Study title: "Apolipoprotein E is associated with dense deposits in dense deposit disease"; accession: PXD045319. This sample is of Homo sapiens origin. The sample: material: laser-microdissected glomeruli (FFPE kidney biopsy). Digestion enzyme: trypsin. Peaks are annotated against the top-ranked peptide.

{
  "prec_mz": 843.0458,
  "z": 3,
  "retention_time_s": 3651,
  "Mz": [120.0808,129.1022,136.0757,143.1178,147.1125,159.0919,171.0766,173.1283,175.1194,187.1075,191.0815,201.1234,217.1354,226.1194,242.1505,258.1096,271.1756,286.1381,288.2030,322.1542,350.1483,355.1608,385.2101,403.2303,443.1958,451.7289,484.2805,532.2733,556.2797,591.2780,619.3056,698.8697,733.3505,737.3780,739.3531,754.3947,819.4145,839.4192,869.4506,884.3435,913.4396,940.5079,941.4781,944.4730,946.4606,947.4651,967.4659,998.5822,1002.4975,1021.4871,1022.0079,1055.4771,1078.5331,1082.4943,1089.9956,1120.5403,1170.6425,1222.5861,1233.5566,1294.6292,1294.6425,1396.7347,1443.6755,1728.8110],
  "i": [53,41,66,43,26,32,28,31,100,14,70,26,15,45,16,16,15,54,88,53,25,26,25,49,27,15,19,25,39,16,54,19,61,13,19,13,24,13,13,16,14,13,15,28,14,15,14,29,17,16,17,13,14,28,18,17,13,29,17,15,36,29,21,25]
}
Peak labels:
mz,ion
136.0757,imm. Y
159.0919,imm. W
175.1194,y1
258.1096,internal-EAG
271.1756,y2-NH3
288.2030,y2
322.1542,a2
350.1483,b2
355.1608,internal-PQE
403.2303,y3
532.2733,y4
619.3056,y5
733.3505,y6
884.3435,y7
1233.5566,y10
Peptide candidates:
#1 YWPQEAGEYAVHVLC[+47.9847]NSEDIR - about even, 40%